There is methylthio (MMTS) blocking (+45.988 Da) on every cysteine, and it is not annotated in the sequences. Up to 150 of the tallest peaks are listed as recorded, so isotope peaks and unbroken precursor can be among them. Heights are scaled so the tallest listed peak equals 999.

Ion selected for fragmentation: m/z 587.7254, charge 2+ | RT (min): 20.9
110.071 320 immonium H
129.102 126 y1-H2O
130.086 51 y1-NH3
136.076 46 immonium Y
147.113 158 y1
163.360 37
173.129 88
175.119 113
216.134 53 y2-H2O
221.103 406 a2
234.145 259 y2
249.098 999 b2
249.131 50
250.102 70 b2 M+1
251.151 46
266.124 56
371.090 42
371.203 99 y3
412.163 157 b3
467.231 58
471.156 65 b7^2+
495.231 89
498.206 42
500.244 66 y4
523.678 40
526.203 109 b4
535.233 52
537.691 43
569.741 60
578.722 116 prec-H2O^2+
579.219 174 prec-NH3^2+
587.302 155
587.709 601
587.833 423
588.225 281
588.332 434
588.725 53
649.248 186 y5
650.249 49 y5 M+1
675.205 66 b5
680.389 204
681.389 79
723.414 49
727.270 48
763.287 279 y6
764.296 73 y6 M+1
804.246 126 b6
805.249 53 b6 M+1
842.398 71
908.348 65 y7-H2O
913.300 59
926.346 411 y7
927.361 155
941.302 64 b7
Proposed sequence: [Gln->pyro-Glu]-QHYNCEHSK 99%
Mods: cyclisation to pyroglutamate on the N-terminus
Chemical formula: C48H67N15O16S2
Mass error: +2.6 ppm
Backbone bonds with an ion: 7 of 8
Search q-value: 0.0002
Taxon: Rattus norvegicus
Neutral mass: 1173.436 Da
Order taken from the database: Q1-H2

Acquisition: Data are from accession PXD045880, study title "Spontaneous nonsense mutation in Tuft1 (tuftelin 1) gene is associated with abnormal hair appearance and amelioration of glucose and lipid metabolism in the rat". Species sampled: Rattus norvegicus. Sample details: strain: BXH6 recombinant inbred; material: liver; genotype: wild type. The protease used was trypsin. Note that the data were acquired on Orbitrap Exploris 480 with HCD fragmentation.